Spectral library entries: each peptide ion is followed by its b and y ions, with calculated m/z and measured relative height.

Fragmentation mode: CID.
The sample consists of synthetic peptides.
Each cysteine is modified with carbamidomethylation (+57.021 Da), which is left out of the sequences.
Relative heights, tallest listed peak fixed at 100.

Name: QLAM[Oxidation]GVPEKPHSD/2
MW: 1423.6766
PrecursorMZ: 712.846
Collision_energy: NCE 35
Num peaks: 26
221.077 1 y2
242.150 1 b2
313.187 2 b3
358.136 2 y3
405.193 1 y7 2+
455.188 13 y4
460.222 2 b4
483.238 1 y9 2+
517.244 2 b5
534.281 1 b10 2+
556.756 1 y10 2+
583.283 11 y5
592.274 6 y11 2+
602.811 7 b11 2+
616.312 27 b6
646.327 5 b12 2+
648.816 2 y12 2+
809.379 100 y7
842.408 4 b8
908.447 2 y8
965.469 6 y9
970.503 3 b9
1067.555 1 b10
1112.504 3 y10
1183.541 4 y11
1204.614 1 b11

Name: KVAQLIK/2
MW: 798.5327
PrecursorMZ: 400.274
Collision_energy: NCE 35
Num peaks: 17
147.113 18 y1
214.137 1 b4 2+
228.171 9 b2
251.173 1 y4 2+
260.197 8 y2
270.679 1 b5 2+
286.692 4 y5 2+
299.208 4 b3
327.221 1 b6 2+
336.226 1 y6 2+
373.281 6 y3
427.266 3 b4
501.340 5 y4
540.350 13 b5
572.377 100 y5
653.434 35 b6
671.445 100 y6

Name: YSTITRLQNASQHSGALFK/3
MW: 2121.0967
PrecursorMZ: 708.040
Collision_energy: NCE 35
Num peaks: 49
251.103 5 b2
268.166 1 y5 2+
294.181 9 y2
352.150 2 b3
380.211 12 y7 2+
407.265 4 y3
418.237 2 b7 2+
444.240 2 y8 2+
465.234 2 b4
478.302 4 y4
482.267 2 b8 2+
487.756 8 y9 2+
523.275 7 y10 2+
535.324 14 y5
566.282 3 b5
574.807 5 b10 2+
580.296 7 y11 2+
618.323 21 b11 2+
622.356 33 y6
644.326 4 y12 2+
682.352 6 b12 2+
700.868 4 y13 2+
722.383 5 b6
750.881 18 b13 2+
759.415 41 y7
778.918 12 y14 2+
794.397 14 b14 2+
822.908 3 b15 2+
829.442 56 y15 2+
835.467 5 b7
858.427 29 b16 2+
885.984 39 y16 2+
887.473 26 y8
914.969 66 b17 2+
936.508 100 y17 2+
963.526 14 b8
974.505 36 y9
980.024 67 y18 2+
988.503 60 b18 2+
1045.542 5 y10
1077.569 5 b9
1148.606 9 b10
1159.585 8 y11
1235.638 4 b11
1287.644 1 y12
1363.696 9 b12
1400.728 1 y13
1500.755 1 b13
1657.877 1 y15

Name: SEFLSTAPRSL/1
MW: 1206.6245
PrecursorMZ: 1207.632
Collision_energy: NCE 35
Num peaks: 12
364.150 2 b3
472.288 9 y4
477.234 3 b4
543.325 7 y5
644.373 4 y6
665.314 1 b6
731.405 5 y7
736.351 1 b7
844.489 4 y8
989.505 29 b9
991.557 100 y9
1076.537 10 b10

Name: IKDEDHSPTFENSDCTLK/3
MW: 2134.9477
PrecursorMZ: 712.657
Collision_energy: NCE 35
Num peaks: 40
242.186 6 b2
260.197 7 y2
261.141 1 y4 2+
301.145 2 b5 2+
357.213 8 b3
361.245 4 y3
362.171 2 y6 2+
413.190 7 b7 2+
486.256 6 b4
512.241 12 b9 2+
521.275 17 y4
557.248 7 y9 2+
585.775 18 b10 2+
601.283 15 b5
636.302 16 y5
650.296 61 b11 2+
656.298 57 y11 2+
699.814 15 y12 2+
723.334 17 y6
738.342 16 b6
750.834 6 b13 2+
768.343 16 y13 2+
808.347 16 b14 2+
825.374 32 b7
837.377 48 y7
890.378 10 y15 2+
922.427 4 b8
938.886 27 b16 2+
947.892 100 y16 2+
966.420 35 y8
995.428 11 b17 2+
1011.939 4 y17 2+
1023.474 7 b9
1113.488 18 y9
1170.543 5 b10
1214.536 3 y10
1299.585 1 b11
1311.589 10 y11
1398.621 2 y12
1535.679 1 y13

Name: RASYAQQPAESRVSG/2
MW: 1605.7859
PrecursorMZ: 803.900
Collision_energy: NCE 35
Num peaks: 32
228.146 1 b2
262.140 1 y3
315.178 2 b3
353.180 1 y7 2+
403.201 1 b7 2+
418.241 2 y4
451.728 1 b8 2+
478.241 5 b4
487.246 56 b9 2+
505.273 92 y5
549.278 7 b5
551.767 2 b10 2+
565.283 1 y11 2+
595.283 6 b11 2+
634.315 5 y6
673.334 39 b12 2+
677.337 23 b6
690.331 1 y13 2+
705.353 2 y7
722.868 7 b13 2+
766.384 14 b14 2+
805.395 4 b7
902.448 1 b8
930.464 7 y9
973.485 14 b9
1058.522 7 y10
1102.528 100 b10
1129.560 8 y11
1189.560 5 b11
1292.623 3 y12
1379.655 11 y13
1450.692 9 y14

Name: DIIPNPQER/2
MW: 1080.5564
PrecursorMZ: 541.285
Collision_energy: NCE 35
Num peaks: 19
175.119 1 y1
229.118 26 b2
265.140 1 y4 2+
304.162 1 y2
322.162 1 y5 2+
342.202 28 b3
370.688 42 y6 2+
427.230 34 y7 2+
432.220 1 y3
439.255 1 b4
483.772 1 y8 2+
529.273 5 y4
553.298 1 b5
643.316 2 y5
650.351 1 b6
740.369 100 y6
778.409 1 b7
853.453 6 y7
907.452 1 b8

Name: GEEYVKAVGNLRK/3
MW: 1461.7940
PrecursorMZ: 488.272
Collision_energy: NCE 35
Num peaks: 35
147.113 1 y1
152.111 1 y2 2+
187.071 17 b2
208.653 1 y3 2+
265.674 1 y4 2+
294.185 5 y5 2+
303.214 1 y2
316.114 4 b3
343.719 3 y6 2+
353.674 1 b6 2+
389.193 1 b7 2+
416.298 3 y3
438.727 1 b8 2+
443.285 16 y8 2+
467.237 1 b9 2+
479.177 2 b4
492.819 6 y9 2+
524.259 1 b10 2+
530.341 4 y4
574.351 45 y10 2+
578.246 2 b5
587.362 20 y5
638.872 100 y11 2+
658.852 7 b12 2+
686.431 4 y6
703.394 1 y12 2+
706.341 1 b6
757.468 6 y7
777.378 6 b7
876.446 1 b8
885.563 1 y8
933.468 1 b9
984.631 1 y9
1047.510 1 b10
1160.595 1 b11

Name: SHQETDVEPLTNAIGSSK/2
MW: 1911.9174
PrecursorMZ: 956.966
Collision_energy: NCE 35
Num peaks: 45
321.177 1 y3
353.157 6 b3
378.198 9 y4
482.199 9 b4
491.282 6 y5
494.277 1 y10 2+
512.223 1 b9 2+
558.798 1 y11 2+
562.320 5 y6
568.765 1 b10 2+
583.247 4 b5
608.333 1 y12 2+
619.288 1 b11 2+
665.846 1 y13 2+
676.310 8 b12 2+
676.362 8 y7
698.274 23 b6
711.828 3 b13 2+
716.370 1 y14 2+
768.370 1 b14 2+
777.410 12 y8
796.881 1 b15 2+
797.342 40 b7
840.397 2 b16 2+
844.921 8 y16 2+
883.913 2 b17 2+
890.494 3 y9
913.450 9 y17 2+
926.385 75 b8
987.547 100 y10
1023.438 2 b9
1116.589 54 y11
1136.522 8 b10
1215.658 28 y12
1237.570 4 b11
1330.685 18 y13
1351.612 4 b12
1422.650 7 b13
1431.733 22 y14
1535.734 14 b14
1560.775 17 y15
1592.755 2 b15
1679.787 2 b16
1688.834 11 y16
1766.819 1 b17

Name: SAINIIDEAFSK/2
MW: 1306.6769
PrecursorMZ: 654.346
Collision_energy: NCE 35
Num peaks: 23
234.145 5 y2
272.160 6 b3
381.213 15 y3
386.203 12 b4
405.206 1 y7 2+
452.250 8 y4
499.287 39 b5
518.769 2 y9 2+
575.311 33 y10 2+
581.293 9 y5
610.830 1 y11 2+
612.372 13 b6
696.320 36 y6
727.398 4 b7
809.404 100 y7
856.441 4 b8
922.488 17 y8
927.478 9 b9
1036.531 34 y9
1074.547 7 b10
1149.615 5 y10
1161.579 3 b11
1220.652 1 y11